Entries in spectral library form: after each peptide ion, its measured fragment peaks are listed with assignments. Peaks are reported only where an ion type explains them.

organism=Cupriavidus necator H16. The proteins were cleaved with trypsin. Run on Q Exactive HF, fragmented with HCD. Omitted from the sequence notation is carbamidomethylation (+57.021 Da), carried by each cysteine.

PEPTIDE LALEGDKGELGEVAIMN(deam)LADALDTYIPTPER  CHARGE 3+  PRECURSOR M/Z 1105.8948
300.155 156 internal LEG
401.214 283 y3
606.809 474 b12²⁺
656.343 456 b13²⁺
691.861 477 b14²⁺
712.398 519 y6
875.462 236 y7
913.458 248 b9
976.509 434 y8
1026.547 235 b10
1091.537 545 y9
1204.622 378 y10
1212.610 512 b12
1275.659 409 y11
1311.680 363 b13
1382.717 597 b14
1390.685 665 y12
1461.721 999 y13
1495.800 438 b15
1574.806 124 y14
1626.841 202 b16
1689.833 655 y15
1820.875 509 y16
Estimated confidence: 0.98

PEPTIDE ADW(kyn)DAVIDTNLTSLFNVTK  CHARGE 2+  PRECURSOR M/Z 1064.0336
187.071 133 b2
248.161 155 y2
286.140 166 internal DAV
306.108 166 internal DW(kyn)
377.146 160 b3
461.272 167 y4
474.162 137 b4-H2O
476.214 60 internal W(kyn)DAV
492.173 225 b4
545.199 143 b5-H2O
563.209 299 b5
608.340 211 y5
634.283 63 a6
644.269 92 b6-H2O
662.279 310 b6
721.425 90 y6
775.363 91 b7
808.456 176 y7
909.505 249 y8
1022.591 116 y9
1136.633 156 y10
1237.680 274 y11
1334.697 66 y12-H2O
1335.688 66 y12-NH3
1352.707 771 y12
1448.771 94 y13-NH3
1465.791 999 y13
1564.859 266 y14
1635.901 112 y15
Estimated confidence: 0.90

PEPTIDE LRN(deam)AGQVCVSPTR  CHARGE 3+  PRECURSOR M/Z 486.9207
101.071 136 imm. Q
133.043 378 imm. C(cam)
175.119 305 y1
187.106 104 internal VS
232.112 155 internal VC-CO
260.107 95 internal VC
312.659 117 b6-NH3²⁺
321.172 107 b6²⁺
356.192 98 y3-NH3
360.178 94 y6²⁺
373.219 332 y3
385.219 145 b3
460.251 999 y4
513.278 124 b5
559.320 831 y5
613.342 102 a6
641.337 879 b6
712.411 300 a7
719.350 876 y6
740.405 389 b7
818.420 161 y7
900.439 101 b8
Estimated confidence: 0.95

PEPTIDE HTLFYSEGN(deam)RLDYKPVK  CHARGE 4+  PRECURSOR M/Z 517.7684
147.113 409 y1
169.134 187 internal PV-CO
197.129 145 internal PV
239.114 408 b2
317.700 185 y5²⁺
343.234 616 y3
352.198 331 b3
471.271 172 a4
481.255 147 b4-H2O
499.267 999 b4
595.830 795 y10²⁺
651.346 151 y11-H2O²⁺
660.352 407 y11²⁺
662.329 214 b5
703.868 877 y12²⁺
731.351 125 b6-H2O
Estimated confidence: 0.90